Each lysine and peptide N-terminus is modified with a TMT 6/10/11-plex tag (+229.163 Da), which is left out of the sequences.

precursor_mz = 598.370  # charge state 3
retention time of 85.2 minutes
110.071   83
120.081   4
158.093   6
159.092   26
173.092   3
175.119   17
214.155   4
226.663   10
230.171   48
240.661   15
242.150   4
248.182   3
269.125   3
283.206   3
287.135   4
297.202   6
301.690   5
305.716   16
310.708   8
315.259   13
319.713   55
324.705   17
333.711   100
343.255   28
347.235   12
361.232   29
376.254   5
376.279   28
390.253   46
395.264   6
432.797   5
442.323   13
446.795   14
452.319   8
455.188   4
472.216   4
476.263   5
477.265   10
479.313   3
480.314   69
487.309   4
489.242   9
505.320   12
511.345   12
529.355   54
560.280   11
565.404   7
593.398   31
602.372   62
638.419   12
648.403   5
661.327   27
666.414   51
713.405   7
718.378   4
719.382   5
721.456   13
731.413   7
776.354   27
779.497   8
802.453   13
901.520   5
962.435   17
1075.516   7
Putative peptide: IVSHLLVAEPEK
Confidence: very strong, 99%
Elemental formula: C77[13C]8H143N17[15N]2O22 | Intensity explained: 56% | Taxon: Homo sapiens | Stretches of unproven order: none
Peak assignments:
imm. H	110.071
intact tag	230.171
y3^2	301.690
a1	315.259
b4-H2O^2	324.705
b4^2	333.711
b1	343.255
y1	376.279
b5^2	390.253
b2	442.323
b6^2	446.795
y2-H2O	487.309
y2	505.320
b3-H2O	511.345
b3	529.355
y3	602.372
a4	638.419
b4-H2O	648.403
b4	666.414
y4-H2O	713.405
y4	731.413
b5	779.497
y5	802.453
y6	901.520
Probable second peptide in the scan: IHLQLWDTAGQER, 3+, precursor 599.33. Ions: y1 175.119, b2 480.314, y4 489.242, y5 560.280, b3 593.398, y6 661.327, b4 721.456, y7 776.354, y8 962.435, y9 1075.516

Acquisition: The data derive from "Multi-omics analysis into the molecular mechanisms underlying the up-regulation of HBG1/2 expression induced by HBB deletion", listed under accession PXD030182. Sample organism: Homo sapiens. Sample conditions: strain: HUDEP2; material: cells; mixed conditions: wild type and HBB knockout. Proteins were proteolysed with trypsin. MS/MS on LTQ Orbitrap, fragmentation by HCD.